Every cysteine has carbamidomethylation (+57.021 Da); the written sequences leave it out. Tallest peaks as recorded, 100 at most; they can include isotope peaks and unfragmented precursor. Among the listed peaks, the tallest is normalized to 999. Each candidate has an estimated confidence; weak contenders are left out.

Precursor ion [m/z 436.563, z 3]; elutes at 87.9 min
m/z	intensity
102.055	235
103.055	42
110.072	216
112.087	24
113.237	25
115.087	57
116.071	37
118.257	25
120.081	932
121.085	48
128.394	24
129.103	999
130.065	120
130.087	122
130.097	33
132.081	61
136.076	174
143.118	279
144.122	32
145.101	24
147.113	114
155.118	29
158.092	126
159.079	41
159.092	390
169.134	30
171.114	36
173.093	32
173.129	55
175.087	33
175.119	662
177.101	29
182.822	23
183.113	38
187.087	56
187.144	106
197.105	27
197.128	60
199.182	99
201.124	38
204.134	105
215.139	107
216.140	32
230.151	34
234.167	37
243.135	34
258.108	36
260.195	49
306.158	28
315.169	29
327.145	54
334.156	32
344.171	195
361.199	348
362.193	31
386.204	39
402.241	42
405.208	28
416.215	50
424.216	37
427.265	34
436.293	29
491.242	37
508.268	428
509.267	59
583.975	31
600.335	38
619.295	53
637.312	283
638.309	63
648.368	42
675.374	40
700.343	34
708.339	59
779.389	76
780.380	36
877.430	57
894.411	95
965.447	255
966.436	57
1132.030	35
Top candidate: ITKADAAEFWR, probability 0.99
Mods: none
Formula: C60H90N16O17
Calculated monoisotopic mass: 1306.6670 Da
Explained intensity: 55%
Bonds covered: 9 of 10
Stretches of unproven order: I1-T2
Peak identities:
  175.12 y1
  361.20 y2
  508.27 y3
  637.31 y4
  779.39 y6
  894.41 y7
  965.45 y8
  215.14 b2
  600.34 b6
  158.09 y1-NH3
  344.17 y2-NH3
  491.24 y3-NH3
  619.30 y4-H2O
  197.13 b2-H2O
  187.14 a2
  230.15 TK internal
  258.11 ADA internal
  306.16 FW-CO internal
  315.17 KAD internal
  334.16 FW internal
  386.20 KADA internal
  416.22 TKAD internal
  102.06 imm. E
  112.09 imm. R-NH3
  120.08 imm. F
  159.09 imm. W
  121.09 imm. F 13C
  509.27 y3 13C

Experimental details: The sample was obtained from Homo sapiens. Sample details: material: peripheral blood mononuclear cells; treatment: inflammatory stimulation; extract: cytoplasmic protein fraction; method: Q Exactive, shotgun LC-MS/MS. The peptides result from digestion with trypsin. The spectra were recorded with HCD fragmentation.